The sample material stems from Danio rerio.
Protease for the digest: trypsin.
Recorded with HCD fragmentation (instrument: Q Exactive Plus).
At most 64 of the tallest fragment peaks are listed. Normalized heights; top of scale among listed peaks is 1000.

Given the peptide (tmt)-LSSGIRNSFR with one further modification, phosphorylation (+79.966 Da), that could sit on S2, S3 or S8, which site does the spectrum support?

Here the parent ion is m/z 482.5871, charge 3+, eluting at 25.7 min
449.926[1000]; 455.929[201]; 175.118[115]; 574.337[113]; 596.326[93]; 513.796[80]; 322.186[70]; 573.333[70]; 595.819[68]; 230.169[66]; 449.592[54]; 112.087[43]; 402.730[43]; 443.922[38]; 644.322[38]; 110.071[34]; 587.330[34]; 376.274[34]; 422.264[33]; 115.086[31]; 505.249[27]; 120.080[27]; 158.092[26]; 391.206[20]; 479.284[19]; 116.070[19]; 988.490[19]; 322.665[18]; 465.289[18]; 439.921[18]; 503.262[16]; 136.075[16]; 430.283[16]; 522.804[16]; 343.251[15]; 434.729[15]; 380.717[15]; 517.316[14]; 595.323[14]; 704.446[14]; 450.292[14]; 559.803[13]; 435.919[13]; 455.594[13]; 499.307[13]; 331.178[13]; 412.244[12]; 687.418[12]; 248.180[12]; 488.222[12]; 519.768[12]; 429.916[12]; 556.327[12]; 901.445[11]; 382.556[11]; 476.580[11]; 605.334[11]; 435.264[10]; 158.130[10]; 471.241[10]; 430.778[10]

The modification is located at S8, i.e. (tmt)-LSSGIRNS(ph)FR. What is seen for b6++ at 422.264, b7++ at 479.284 and b4 at 574.337 fits S8 and does not fit S3. A modification at S8 accounts for b6++ at 422.264, b7++ at 479.284 and b4 at 574.337, whereas one at S2 does not.

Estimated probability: 99%
Peak identities: 175.118 -> y1; 322.186 -> y2; 343.251 -> b1; 430.283 -> b2; 517.316 -> b3; 574.337 -> b4; 687.418 -> b5; 422.264 -> b6++; 479.284 -> b7++; 158.092 -> y1-NH3; 391.206 -> y3-H3PO4; 505.249 -> y4-H3PO4; 331.178 -> y5-H3PO4++; 503.262 -> y9-H3PO4++; 499.307 -> b3-H2O; 556.327 -> b4-H2O; 513.796 -> b8-H3PO4++; 587.330 -> b9-H3PO4++; 449.926 -> prec-H3PO4+++; 476.580 -> prec-H2O+++; 112.087 -> imm(R-NH3); 120.080 -> imm(F); 230.169 -> whole tag